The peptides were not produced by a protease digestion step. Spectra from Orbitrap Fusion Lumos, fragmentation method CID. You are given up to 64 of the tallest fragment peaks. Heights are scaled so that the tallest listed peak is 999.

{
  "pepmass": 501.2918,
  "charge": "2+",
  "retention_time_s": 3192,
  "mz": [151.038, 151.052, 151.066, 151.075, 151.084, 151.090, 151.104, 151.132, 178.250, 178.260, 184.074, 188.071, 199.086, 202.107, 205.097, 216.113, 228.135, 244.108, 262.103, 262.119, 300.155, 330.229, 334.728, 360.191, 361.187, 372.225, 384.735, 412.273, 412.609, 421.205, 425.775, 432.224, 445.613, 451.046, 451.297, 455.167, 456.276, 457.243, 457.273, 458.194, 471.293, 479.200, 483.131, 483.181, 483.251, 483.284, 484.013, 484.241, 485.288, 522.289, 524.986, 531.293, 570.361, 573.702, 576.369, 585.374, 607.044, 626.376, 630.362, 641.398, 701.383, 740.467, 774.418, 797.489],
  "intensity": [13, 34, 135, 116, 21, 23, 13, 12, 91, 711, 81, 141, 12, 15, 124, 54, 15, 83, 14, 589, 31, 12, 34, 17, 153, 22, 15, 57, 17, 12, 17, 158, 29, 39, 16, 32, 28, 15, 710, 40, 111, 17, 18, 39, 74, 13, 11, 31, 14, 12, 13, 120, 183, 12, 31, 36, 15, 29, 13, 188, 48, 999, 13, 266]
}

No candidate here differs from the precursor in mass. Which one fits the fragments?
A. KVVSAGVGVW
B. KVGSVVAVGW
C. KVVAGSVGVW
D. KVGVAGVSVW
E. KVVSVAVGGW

Answer: B, KVGSVVAVGW.

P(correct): 99%
Marked peaks:
205.097	y1
262.119	y2
361.187	y3
432.224	y4
531.293	y5
630.362	y6
774.418	y8
372.225	b4
471.293	b5
570.361	b6
641.398	b7
740.467	b8
797.489	b9
244.108	y2-H2O
228.135	internal AVG